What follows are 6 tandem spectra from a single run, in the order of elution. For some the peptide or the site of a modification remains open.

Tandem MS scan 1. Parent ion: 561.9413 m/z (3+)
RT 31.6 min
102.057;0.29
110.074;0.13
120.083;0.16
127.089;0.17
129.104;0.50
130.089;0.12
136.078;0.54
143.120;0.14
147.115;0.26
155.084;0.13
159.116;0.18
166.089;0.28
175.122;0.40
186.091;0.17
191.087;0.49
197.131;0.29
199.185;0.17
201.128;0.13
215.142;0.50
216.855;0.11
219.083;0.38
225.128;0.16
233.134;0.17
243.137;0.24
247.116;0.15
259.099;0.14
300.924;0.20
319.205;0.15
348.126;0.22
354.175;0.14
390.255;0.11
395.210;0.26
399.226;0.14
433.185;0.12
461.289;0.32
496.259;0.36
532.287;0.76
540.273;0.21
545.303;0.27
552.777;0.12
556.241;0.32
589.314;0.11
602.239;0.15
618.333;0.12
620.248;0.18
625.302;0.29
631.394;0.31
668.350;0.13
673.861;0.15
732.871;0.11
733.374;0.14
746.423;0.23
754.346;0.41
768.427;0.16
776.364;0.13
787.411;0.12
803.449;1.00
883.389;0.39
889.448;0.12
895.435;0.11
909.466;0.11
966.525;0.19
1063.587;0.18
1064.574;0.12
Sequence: M(+15.99)AEASNPYGDGLASKR picked at isotope +1
Estimated confidence: near certain, 99%
Alternatives: none
Monoisotopic mass: 1681.7730 Da
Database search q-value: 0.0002
Assignments: 102.06 [imm(E)] | 136.08 [imm(Y)] | 155.08 [b2-CH4SO] | 175.12 [y1] | 191.09 [a2] | 219.08 [b2] | 348.13 [b3] | 390.26 [y3] | 461.29 [y4] | 532.29 [y10 2+] | 540.27 [prec-CH4SO 3+] | 556.24 [b6-CH4SO] | 589.31 [y11 2+] | 620.25 [b6] | 631.39 [y6] | 668.35 [y13 2+] | 732.87 [y14 2+] | 733.37 [y14 2+ iso1] | 746.42 [y7] | 803.45 [y8]

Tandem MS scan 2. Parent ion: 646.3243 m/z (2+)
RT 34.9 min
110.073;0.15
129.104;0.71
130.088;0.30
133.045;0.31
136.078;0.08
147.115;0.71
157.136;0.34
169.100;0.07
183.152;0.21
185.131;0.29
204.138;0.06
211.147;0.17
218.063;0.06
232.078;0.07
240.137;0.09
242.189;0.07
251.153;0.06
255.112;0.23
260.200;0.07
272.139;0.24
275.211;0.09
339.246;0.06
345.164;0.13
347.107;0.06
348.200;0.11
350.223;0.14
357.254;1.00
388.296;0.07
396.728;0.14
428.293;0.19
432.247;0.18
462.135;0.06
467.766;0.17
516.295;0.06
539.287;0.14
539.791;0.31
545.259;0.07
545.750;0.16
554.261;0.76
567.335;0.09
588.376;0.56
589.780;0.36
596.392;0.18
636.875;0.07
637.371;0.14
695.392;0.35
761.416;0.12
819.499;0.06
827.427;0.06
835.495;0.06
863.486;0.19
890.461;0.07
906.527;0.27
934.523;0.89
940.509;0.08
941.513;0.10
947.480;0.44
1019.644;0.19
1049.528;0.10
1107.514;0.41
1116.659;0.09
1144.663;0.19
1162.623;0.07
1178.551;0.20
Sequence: IAC(+57.02)GEDEELKK
Estimated confidence: near certain, 99%
Alternatives: none
Monoisotopic mass: 1290.6126 Da
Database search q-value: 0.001
Assignments: 129.10 [y1-H2O] | 130.09 [y1-NH3] | 133.05 [imm(C(cam))] | 147.12 [y1] | 157.14 [a2] | 185.13 [b2] | 275.21 [y2] | 345.16 [b3] | 347.11 [C(+57.02)GE internal] | 388.30 [y3] | 462.14 [C(+57.02)GED internal] | 545.26 [y9-H2O 2+] | 545.75 [y9-NH3 2+] | 554.26 [y9 2+] | 589.78 [y10 2+] | 761.42 [y6] | 890.46 [y7] | 947.48 [y8] | 1107.51 [y9] | 1178.55 [y10]

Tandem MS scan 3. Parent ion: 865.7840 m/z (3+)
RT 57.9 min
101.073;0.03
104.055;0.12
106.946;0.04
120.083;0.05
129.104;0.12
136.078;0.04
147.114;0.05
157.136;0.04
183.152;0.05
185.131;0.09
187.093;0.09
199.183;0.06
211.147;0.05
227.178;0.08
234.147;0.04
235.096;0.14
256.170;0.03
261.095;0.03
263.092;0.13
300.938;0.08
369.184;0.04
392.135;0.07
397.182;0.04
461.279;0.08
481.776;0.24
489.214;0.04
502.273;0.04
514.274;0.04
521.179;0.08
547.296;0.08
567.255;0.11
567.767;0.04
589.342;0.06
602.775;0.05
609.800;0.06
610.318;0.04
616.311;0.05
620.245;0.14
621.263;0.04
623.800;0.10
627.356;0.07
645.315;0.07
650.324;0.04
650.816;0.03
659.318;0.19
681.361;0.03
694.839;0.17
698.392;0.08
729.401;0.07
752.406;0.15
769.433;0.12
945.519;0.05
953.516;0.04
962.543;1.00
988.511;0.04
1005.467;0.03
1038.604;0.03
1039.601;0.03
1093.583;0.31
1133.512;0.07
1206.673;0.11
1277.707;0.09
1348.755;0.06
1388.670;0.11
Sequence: MMEEVKEQQLAAIMPLYQNLSK picked at isotope +1
Estimated confidence: near certain, 99%
Alternatives: none
Monoisotopic mass: 2593.2954 Da
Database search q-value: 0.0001
Assignments: 101.07 [imm(Q)] | 104.06 [imm(M)] | 129.10 [y1-H2O] | 136.08 [imm(Y)] | 147.11 [y1] | 157.14 [LA-CO internal] | 183.15 [PL-CO internal] | 185.13 [LA internal] | 211.15 [PL internal] | 234.15 [y2] | 235.10 [a2] | 256.17 [LAA internal] | 261.10 [ME internal] | 263.09 [b2] | 392.14 [b3] | 461.28 [y4] | 481.78 [y8 2+] | 502.27 [PLYQ internal] | 521.18 [b4] | 547.30 [y9 2+] | 567.26 [b9 2+] | 589.34 [y5] | 620.25 [b5] | 623.80 [b10 2+] | 659.32 [b11 2+] | 694.84 [b12 2+] | 729.40 [PLYQNL internal] | 752.41 [y6] | 945.52 [y8-NH3] | 962.54 [y8] | 1093.58 [y9] | 1133.51 [b9] | 1206.67 [y10] | 1277.71 [y11] | 1348.76 [y12] | 1388.67 [b12]

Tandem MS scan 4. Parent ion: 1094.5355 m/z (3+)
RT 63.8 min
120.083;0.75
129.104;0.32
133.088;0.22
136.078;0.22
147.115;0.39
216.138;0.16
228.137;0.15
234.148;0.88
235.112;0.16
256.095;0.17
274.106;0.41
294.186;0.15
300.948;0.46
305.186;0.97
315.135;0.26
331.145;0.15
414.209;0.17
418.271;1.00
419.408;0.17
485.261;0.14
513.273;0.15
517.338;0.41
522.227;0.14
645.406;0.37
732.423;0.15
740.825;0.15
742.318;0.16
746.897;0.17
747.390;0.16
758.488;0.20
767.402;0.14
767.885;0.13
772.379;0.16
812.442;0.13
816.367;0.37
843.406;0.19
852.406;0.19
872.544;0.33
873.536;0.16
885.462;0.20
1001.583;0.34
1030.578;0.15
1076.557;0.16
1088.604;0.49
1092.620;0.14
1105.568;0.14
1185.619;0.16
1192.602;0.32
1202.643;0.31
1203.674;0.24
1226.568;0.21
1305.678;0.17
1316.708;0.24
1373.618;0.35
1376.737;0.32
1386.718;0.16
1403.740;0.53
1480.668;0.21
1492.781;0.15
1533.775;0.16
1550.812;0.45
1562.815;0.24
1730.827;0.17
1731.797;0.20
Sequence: ASDFTGYFSHLFSNGVFSNNSENLQVLASK picked at isotope +1
Estimated confidence: toss-up, 60%
Alternatives: ASDFTGYFSHLFSN(+0.98)GVFSNNSENLQVLASK, toss-up, 40%
A deamidated peptide is hard to tell from a heavier isotope of the unmodified one.
Assignments under the best match: 120.08 [imm(F)] | 129.10 [y1-H2O] | 136.08 [imm(Y)] | 147.12 [y1] | 216.14 [y2-H2O] | 228.14 [NL internal] | 234.15 [y2] | 235.11 [FS internal] | 256.10 [b3-H2O] | 274.11 [b3] | 305.19 [y3] | 418.27 [y4] | 517.34 [y5] | 522.23 [b5] | 645.41 [y6] | 742.32 [b7] | 758.49 [y7] | 767.40 [y14-NH3 2+] | 816.37 [b15 2+] | 872.54 [y8] | 1001.58 [y9] | 1088.60 [y10] | 1185.62 [y11-NH3] | 1202.64 [y11] | 1226.57 [b11] | 1316.71 [y12] | 1373.62 [b12] | 1386.72 [y13-NH3] | 1403.74 [y13] | 1533.78 [y14-NH3] | 1550.81 [y14] | 1730.83 [b16]

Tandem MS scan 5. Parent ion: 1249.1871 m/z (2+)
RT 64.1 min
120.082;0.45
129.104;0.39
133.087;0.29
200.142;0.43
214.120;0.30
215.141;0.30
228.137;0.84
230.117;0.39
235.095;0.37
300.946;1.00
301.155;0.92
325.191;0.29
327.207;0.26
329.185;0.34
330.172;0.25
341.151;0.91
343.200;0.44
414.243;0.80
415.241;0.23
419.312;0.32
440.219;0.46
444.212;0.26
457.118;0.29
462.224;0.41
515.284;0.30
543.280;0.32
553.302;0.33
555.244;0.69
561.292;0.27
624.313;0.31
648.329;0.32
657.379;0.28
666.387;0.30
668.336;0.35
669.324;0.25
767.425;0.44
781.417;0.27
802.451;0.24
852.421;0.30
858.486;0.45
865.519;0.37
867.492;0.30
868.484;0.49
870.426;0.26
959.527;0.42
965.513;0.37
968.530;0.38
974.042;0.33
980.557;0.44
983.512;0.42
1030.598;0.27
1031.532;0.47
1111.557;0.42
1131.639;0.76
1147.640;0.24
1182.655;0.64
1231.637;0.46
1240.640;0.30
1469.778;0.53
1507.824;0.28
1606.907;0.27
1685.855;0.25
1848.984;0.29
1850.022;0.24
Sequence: TTPDQVDILKAPN(+0.98)LVEISVNLTD picked at isotope +1
Estimated confidence: very likely, 90%
Alternatives: none
Monoisotopic mass: 2495.3007 Da
Assignments: 235.10 [y2] | 301.16 [SVN internal] | 327.21 [VNL internal] | 329.19 [NLT internal] | 330.17 [y3-H2O] | 341.15 [PDQ internal] | 440.22 [PDQV internal] | 444.21 [y4-H2O] | 462.22 [y4] | 543.28 [y5-H2O] | 555.24 [PDQVD internal] | 561.29 [y5] | 624.31 [b6-H2O] | 648.33 [y6] | 668.34 [PDQVDI internal] | 852.42 [b8-H2O] | 868.48 [b16 2+] | 870.43 [b8] | 959.53 [b18-H2O 2+] | 965.51 [b9-H2O] | 968.53 [b18 2+] | 983.51 [b9] | 1131.64 [b21 2+] | 1147.64 [y21 2+] | 1182.66 [b11] | 1507.82 [b14] | 1606.91 [b15] | 1848.98 [b17]

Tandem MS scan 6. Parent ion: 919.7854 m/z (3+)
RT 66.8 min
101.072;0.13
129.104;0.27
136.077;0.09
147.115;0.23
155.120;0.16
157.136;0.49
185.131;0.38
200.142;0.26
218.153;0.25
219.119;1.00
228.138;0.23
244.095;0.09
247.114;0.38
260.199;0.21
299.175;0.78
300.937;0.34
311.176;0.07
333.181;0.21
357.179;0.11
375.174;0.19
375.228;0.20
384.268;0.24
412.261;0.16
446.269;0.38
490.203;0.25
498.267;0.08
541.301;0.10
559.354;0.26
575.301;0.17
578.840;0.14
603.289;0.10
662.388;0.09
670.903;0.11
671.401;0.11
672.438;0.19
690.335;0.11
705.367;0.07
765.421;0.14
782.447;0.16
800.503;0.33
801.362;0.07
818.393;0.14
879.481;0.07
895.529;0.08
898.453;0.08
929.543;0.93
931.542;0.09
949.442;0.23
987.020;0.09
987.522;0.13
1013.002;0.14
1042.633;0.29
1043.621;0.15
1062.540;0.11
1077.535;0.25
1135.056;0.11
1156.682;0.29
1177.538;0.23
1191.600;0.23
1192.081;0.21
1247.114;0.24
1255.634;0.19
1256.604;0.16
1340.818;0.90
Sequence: M(+15.99)VQDIETNIDKLYDLMQDEIDAK picked at isotope +1
Estimated confidence: near certain, 99%
Alternatives: none
Monoisotopic mass: 2755.2932 Da
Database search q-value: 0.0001
Assignments: 101.07 [imm(Q)] | 129.10 [y1-H2O] | 136.08 [imm(Y)] | 147.12 [y1] | 200.14 [y2-H2O] | 218.15 [y2] | 219.12 [a2] | 247.11 [b2] | 311.18 [b3-CH4SO] | 333.18 [y3] | 357.18 [QDI internal] | 375.17 [b3] | 446.27 [y4] | 490.20 [b4] | 603.29 [b5] | 690.34 [y6] | 818.39 [y7] | 949.44 [y8] | 1013.00 [y17 2+] | 1077.54 [y18 2+] | 1191.60 [y20 2+] | 1247.11 [y21-NH3 2+]

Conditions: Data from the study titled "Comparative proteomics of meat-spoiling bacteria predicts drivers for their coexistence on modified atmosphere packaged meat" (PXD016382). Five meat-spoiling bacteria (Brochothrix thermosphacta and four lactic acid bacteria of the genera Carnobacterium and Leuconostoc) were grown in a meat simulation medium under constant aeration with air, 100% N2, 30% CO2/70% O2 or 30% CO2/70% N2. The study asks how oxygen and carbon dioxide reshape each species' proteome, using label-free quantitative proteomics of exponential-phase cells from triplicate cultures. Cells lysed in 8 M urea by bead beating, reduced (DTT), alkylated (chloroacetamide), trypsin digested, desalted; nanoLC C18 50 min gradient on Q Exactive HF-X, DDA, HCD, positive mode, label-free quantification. Conditions of this sample: material: bacterial cells; medium: meat simulation medium; time: exponential growth phase. Proteins were subjected to digestion with trypsin. Instrument = Q Exactive HF-X; fragmentation = HCD.